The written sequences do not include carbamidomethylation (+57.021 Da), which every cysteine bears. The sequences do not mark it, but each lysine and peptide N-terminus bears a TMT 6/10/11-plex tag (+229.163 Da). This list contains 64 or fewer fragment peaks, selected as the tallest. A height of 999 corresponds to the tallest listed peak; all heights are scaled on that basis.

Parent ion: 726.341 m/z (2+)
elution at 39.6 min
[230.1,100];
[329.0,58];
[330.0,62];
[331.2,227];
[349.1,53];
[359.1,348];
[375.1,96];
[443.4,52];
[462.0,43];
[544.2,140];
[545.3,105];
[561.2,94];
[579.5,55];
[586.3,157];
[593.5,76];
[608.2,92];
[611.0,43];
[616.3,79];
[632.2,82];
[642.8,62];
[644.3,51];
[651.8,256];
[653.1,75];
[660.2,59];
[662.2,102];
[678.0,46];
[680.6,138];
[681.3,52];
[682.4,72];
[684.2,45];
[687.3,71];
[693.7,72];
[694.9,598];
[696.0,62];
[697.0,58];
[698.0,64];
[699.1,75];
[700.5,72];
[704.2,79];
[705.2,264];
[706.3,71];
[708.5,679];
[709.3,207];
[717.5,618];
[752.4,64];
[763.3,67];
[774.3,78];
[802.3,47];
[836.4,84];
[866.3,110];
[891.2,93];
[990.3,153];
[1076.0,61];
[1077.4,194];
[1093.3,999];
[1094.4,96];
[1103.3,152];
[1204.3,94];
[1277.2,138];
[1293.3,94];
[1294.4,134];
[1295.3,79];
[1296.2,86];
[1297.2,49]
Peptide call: EPCFQGEAER, high
Modifications: only the fixed ones | Calculated mass: 1450.6714 Da | Explained intensity: 36% | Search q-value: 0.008 | Taxon: Mus musculus
Ion assignments: y(3) 375.1, y(5) 561.2, y(7) 836.4, y(9) 1093.3, b(1) 359.1, b(3) 616.3, b(4) 763.3, b(5) 891.2, b(7) 1077.4, y(5)-NH3 544.2, a(1) 331.2, precursor-H2O++ 717.5, y(9) 13C 1094.4

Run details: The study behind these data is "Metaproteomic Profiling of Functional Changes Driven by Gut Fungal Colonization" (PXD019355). This one is from Mus musculus. Protease used: trypsin. Fragment spectra were generated by CID and measured on Orbitrap Fusion Lumos. MS2 resolution: low (0.5 m/z tolerance).